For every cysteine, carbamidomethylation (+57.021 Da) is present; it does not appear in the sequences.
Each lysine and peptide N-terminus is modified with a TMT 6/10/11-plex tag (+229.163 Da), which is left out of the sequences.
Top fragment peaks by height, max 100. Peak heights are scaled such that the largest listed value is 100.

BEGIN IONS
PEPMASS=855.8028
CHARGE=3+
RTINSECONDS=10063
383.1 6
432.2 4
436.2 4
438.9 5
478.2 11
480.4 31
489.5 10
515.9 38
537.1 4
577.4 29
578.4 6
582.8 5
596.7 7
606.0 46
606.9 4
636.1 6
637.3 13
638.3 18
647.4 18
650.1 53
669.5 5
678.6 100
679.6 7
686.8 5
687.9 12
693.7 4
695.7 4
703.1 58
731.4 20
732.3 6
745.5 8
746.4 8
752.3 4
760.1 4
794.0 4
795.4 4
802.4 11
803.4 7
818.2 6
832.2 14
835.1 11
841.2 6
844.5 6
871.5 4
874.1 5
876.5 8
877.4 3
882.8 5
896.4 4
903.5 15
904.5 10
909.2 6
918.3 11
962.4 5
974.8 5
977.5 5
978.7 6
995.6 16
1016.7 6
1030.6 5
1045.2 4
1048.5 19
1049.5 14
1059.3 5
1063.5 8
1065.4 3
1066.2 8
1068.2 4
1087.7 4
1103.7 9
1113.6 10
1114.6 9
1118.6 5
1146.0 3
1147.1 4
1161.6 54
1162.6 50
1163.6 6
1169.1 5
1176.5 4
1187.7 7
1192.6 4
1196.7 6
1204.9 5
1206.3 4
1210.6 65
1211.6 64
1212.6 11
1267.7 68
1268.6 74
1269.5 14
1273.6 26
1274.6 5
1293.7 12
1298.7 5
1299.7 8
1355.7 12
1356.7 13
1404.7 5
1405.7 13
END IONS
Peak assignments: 436.2 is y3 +CTR | 731.4 is y6 +PVV | 802.4 is y7 +A | 903.5 is y8 +T | 1113.6 is y10 +PI | 1210.6 is y11 +P | 606.0 is y11(2+) | 1267.7 is y12 +G | 1404.7 is y13 +H | 703.1 is y13(2+) | 478.2 is b2 +TF | 577.4 is b3 +V | 745.5 is b5 +PA | 876.5 is b6 +M | 977.5 is b7 +T | 489.5 is b7(2+) | 1048.5 is b8 +A | 1161.6 is b9 +I | 1298.7 is b10 +H | 650.1 is b10(2+) | 1355.7 is b11 +G | 678.6 is b11(2+) | 832.2 is b14(2+) +PPI | 918.3 is b16(2+) +TA | 578.4 is b3 M+1 | 732.3 is y6 M+1 | 803.4 is y7 M+1 | 877.4 is b6 M+1 | 904.5 is y8 M+1 | 1049.5 is b8 M+1 | 1114.6 is y10 M+1 | 1162.6 is b9 M+1
Ranking:
  TFVPAMTAIHGPPITAPVVCTR (99%)
Modified residues: only the fixed ones
Theoretical neutral mass: 2564.3810 Da
Intensity explained: 53%
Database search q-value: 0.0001
Observed mass: 2564.387 Da
Residues the ladder does not order: T1-F2, P4-A5, P13-I14, P17-V19, C20-R22

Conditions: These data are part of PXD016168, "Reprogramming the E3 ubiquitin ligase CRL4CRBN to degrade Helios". The sample under study is from Homo sapiens. Sample details: run type: fraction series; strain: Jurkat; material: cells; health: T-cell acute lymphoblastic leukemia cell line; time: 4 hours; tmt channels: vehicle (DMSO) x3, ALV1 1 µM, ALV2 1 µM; fraction: 6. Protease: trypsin. Mass spectrometer: Orbitrap Fusion Lumos. Fragmentation method: CID. Low-resolution MS/MS; allow 0.5 m/z on fragment masses.